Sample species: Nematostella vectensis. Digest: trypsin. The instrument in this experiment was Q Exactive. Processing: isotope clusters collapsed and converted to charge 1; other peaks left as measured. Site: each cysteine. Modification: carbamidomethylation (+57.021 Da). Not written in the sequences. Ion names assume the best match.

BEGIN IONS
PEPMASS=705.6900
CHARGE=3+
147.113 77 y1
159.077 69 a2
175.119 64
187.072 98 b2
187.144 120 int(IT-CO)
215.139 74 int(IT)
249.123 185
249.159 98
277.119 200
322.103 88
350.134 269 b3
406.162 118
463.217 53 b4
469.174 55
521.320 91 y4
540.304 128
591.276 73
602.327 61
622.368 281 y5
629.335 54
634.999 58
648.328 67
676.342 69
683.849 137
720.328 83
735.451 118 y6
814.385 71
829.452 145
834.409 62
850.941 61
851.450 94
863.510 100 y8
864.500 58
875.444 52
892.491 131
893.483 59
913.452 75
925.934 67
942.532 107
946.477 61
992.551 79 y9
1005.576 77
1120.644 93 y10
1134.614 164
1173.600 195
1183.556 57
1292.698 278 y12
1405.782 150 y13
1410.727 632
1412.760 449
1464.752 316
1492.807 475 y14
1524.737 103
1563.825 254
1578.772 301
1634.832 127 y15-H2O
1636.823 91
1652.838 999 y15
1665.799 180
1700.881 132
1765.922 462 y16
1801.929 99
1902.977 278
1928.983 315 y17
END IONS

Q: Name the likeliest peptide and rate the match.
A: GEYLCSIGDKEGAITAFRK
Confidence: firm, 99%
Next best: nothing close

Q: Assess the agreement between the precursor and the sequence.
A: We calculate m/z 705.6895, so the error is +0.7 ppm.

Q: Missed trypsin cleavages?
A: It contains 2, located after K10 and R18.